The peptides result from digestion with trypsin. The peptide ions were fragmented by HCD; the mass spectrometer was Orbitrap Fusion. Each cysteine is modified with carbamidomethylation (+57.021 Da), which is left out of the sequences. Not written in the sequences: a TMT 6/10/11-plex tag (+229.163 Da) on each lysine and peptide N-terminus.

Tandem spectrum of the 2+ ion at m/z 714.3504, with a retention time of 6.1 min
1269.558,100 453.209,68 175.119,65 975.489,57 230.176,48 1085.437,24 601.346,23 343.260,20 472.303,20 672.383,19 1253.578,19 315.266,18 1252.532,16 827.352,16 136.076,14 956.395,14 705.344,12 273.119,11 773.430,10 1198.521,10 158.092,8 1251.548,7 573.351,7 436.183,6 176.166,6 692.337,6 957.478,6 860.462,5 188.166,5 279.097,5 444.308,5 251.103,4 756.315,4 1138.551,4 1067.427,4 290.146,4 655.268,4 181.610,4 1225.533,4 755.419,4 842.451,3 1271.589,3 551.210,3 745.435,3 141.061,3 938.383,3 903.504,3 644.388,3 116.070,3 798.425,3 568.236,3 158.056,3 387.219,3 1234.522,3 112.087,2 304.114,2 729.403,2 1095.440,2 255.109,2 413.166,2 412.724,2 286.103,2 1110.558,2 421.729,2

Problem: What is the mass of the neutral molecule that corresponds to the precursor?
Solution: (m/z − 1.00728) × 2 = 1426.686 Da.

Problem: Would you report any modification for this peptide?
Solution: No, none to report.

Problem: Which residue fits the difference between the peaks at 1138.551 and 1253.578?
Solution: A residue mass of 115.027, that of aspartate (D), matches the observed gap of 115.027.

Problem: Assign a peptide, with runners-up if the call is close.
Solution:
#1 IEEATSDYDR (prob. 99%)

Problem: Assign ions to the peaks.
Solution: R-NH3 immonium = 112.087 | Y immonium = 136.076 | y1-NH3 = 158.092 | y1 = 175.119 | internal DY-CO = 251.103 | y2-NH3 = 273.119 | internal DY = 279.097 | internal TSD-H2O = 286.103 | y2 = 290.146 | internal TSD = 304.114 | a1 = 315.266 | b1 = 343.260 | y3-NH3 = 436.183 | a2 = 444.308 | y3 = 453.209 | b2 = 472.303 | y4-NH3 = 551.210 | y4 = 568.236 | a3 = 573.351 | b3 = 601.346 | y5 = 655.268 | b4 = 672.383 | parent-H2O²⁺ = 705.344 | a5 = 745.435 | b5-H2O = 755.419 | y6 = 756.315 | b5 = 773.430 | y7 = 827.352 | b6-H2O = 842.451 | b6 = 860.462 | y8-H2O = 938.383 | y8 = 956.395 | b7-H2O = 957.478 | b7 = 975.489 | y9-H2O = 1067.427 | y9 = 1085.437 | a8 = 1110.558 | b8 = 1138.551 | b9 = 1253.578

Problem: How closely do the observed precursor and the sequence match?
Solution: m/z calculated: 714.3462. Resulting error: +5.8 ppm.

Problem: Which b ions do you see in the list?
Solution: b1, b2, b3, b4, b5, b6, b7, b8 and b9.

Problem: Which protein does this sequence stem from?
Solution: Chaperonin GroEL (groEL, P0A6F7), residues 353 to 362.

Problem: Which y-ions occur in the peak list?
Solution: y1, y2, y3, y4, y5, y6, y7, y8 and y9.